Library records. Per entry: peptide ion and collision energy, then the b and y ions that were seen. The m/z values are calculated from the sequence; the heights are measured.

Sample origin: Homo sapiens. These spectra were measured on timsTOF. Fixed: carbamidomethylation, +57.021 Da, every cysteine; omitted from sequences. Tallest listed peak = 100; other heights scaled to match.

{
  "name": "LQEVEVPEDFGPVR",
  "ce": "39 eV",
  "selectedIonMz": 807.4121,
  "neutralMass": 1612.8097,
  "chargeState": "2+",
  "msms": [[371.1925,65,"b3"],[428.2616,20,"y4"],[470.2609,30,"b4"],[575.3300,35,"y5"],[599.3035,63,"b5"],[690.3569,59,"y6"],[698.3719,42,"b6"],[916.4523,100,"y8"],[1015.5208,16,"y9"],[1144.5634,38,"y10"],[1243.6317,23,"y11"],[1372.6743,33,"y12"]]
}

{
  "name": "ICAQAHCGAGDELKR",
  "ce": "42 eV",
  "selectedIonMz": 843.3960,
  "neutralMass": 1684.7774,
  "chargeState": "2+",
  "msms": [[345.1591,14,"b3"],[681.3137,78,"b6"],[788.4261,92,"y7"],[845.4476,82,"y8"],[1005.4782,100,"y9"],[1383.5780,78,"b13"],[1511.6730,76,"b14"]]
}

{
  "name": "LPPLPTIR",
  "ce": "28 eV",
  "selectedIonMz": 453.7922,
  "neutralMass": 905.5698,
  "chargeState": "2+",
  "msms": [[308.1969,15,"b3"],[389.2507,12,"y3"],[421.2809,9,"b4"],[486.3035,46,"y4"],[599.3875,27,"y5"],[619.3813,7,"b6"],[696.4403,100,"y6"],[793.4930,16,"y7"]]
}

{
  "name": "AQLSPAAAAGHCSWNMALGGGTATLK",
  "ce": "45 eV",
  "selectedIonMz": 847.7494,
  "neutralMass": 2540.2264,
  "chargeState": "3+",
  "msms": [[361.2445,40,"y3"],[510.2813,48,"y11^2"],[647.3723,62,"y7"],[704.3937,52,"y8"],[710.3832,21,"b8"],[783.8738,100,"y15^2"],[817.4778,61,"y9"],[880.9140,37,"y17^2"],[888.5149,70,"y10"],[1019.5554,35,"y11"],[1133.5983,53,"y12"]]
}

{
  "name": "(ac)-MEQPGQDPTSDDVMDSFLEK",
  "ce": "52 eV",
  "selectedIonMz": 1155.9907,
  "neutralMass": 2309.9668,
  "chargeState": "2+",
  "msms": [[389.2395,53,"y3"],[431.1595,91,"b3"],[536.3079,91,"y4"],[623.3399,38,"y5"],[738.3668,84,"y6"],[828.3193,66,"b7"],[869.4073,100,"y7"],[968.4758,51,"y8"],[1026.4197,23,"b9"],[1285.5616,48,"y11"],[1483.6621,62,"y13"]]
}

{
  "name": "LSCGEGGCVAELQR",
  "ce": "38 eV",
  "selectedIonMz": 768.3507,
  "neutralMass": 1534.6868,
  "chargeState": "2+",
  "msms": [[303.1775,76,"y2"],[361.1540,88,"b3"],[418.1755,100,"b4"],[545.3042,63,"y4"],[547.2181,46,"b5"],[604.2396,62,"b6"],[616.3413,72,"y5"],[715.4097,31,"y6"],[875.4404,45,"y7"],[920.3600,38,"b9"],[932.4619,49,"y8"],[989.4833,41,"y9"],[1118.5259,37,"y10"],[1175.5474,10,"y11"],[1335.5780,50,"y12"]]
}

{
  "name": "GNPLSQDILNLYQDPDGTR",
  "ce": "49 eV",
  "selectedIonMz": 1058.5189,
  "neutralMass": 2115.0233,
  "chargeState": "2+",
  "msms": [[333.1881,46,"y3"],[382.2085,32,"b4"],[545.2678,100,"y5"],[712.3260,43,"b7"],[825.4101,47,"b8"],[938.4942,49,"b9"],[951.4166,43,"y8"],[1064.5007,20,"y9"],[1165.6212,38,"b11"],[1178.5437,32,"y10"],[1519.7388,24,"y13"]]
}